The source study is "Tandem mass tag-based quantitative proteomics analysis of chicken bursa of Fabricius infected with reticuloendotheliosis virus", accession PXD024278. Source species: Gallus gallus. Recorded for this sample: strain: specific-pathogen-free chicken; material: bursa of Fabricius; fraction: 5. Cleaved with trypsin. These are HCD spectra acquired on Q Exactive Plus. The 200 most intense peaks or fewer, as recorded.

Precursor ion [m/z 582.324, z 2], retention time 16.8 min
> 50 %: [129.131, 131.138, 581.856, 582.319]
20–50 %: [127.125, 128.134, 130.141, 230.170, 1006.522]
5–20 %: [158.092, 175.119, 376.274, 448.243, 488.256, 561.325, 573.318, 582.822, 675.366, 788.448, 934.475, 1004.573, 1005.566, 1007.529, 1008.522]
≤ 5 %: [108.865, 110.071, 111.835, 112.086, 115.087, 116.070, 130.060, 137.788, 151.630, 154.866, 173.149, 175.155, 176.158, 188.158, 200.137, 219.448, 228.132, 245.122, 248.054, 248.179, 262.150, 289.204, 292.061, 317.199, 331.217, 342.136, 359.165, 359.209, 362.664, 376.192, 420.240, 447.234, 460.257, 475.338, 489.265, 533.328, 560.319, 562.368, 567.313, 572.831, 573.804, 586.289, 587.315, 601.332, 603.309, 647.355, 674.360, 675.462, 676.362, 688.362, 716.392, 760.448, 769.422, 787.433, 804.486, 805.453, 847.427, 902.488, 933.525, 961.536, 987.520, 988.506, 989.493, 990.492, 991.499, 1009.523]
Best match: [TMT6plex]-SMININSR (0.99)
PTMs: a TMT 6/10/11-plex tag on the N-terminus; Elemental formula: C45[13C]4H87N14[15N]O15S; Calculated mass: 1162.6331 Da; Share of listed intensity explained: 65%; Observed mass: 1162.633 Da; Order not fixed by the main ion series: none
Peak annotations: {"112.086": "imm R-NH3", "127.125": "reporter ion", "128.134": "reporter ion", "129.131": "reporter ion", "130.141": "reporter ion", "131.138": "reporter ion", "158.092": "y1-NH3", "175.119": "y1", "230.170": "intact tag", "245.122": "y2-NH3", "262.150": "y2", "289.204": "a1", "317.199": "b1", "359.165": "y3-NH3", "376.192": "y3", "420.240": "a2", "448.243": "b2", "489.265": "y4", "533.328": "a3", "561.325": "b3", "573.318": "parent-H2O²⁺", "573.804": "parent-NH3²⁺", "582.319": "parent²⁺", "582.822": "parent²⁺ iso1", "586.289": "y5-NH3", "603.309": "y5", "675.366": "b4", "716.392": "y6", "788.448": "b5", "847.427": "y7", "902.488": "b6"}